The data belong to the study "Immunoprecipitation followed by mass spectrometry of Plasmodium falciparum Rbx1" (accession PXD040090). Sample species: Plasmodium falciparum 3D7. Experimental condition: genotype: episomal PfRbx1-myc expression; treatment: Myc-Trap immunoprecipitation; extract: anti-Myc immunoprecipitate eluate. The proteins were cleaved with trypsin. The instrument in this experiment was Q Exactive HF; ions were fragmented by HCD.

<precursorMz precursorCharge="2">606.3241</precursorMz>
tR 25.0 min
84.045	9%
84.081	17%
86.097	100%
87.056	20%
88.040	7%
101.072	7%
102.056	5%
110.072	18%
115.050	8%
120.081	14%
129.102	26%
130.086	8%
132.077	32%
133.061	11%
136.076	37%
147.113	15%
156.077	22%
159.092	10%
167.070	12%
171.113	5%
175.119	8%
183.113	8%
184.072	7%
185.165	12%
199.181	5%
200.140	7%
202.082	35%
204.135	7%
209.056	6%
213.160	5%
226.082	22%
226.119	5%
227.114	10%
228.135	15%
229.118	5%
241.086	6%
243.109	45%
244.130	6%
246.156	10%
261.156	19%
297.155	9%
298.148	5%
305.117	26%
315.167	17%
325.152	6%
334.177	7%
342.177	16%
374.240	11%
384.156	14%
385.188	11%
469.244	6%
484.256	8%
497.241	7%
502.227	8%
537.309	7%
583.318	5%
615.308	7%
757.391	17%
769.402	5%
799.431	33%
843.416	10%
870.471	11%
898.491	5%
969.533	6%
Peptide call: NQVIGYYLNK
Estimated probability: 0.99
Alternative assignments: none in contention
PTMs: none | Chemical formula: C56H86N14O16 | Monoisotopic mass: 1210.6346 Da | Precursor mass error: -0.8 ppm | Explained intensity: 49% | Cleavages seen: 7 of 9 | Source protein: ER membrane protein complex subunit 1 (PF3D7_0811200, Q8IAU7) | Order not shown by the fragments: N1-Q2, G5-Y6
Peak identities: 84.05 is Q-NH3 immonium, 84.08 is K-NH3 immonium, 86.10 is L/I immonium, 87.06 is a1, 101.07 is Q immonium, 129.10 is y1-H2O, 130.09 is y1-NH3, 136.08 is Y immonium, 147.11 is y1, 226.08 is b2-NH3, 243.11 is b2, 244.13 is y2-NH3, 261.16 is y2, 325.15 is b3-NH3, 334.18 is int IGY, 342.18 is b3, 374.24 is y3, 384.16 is int GYY, 497.24 is int IGYY, 537.31 is y4, 757.39 is y6, 870.47 is y7, 969.53 is y8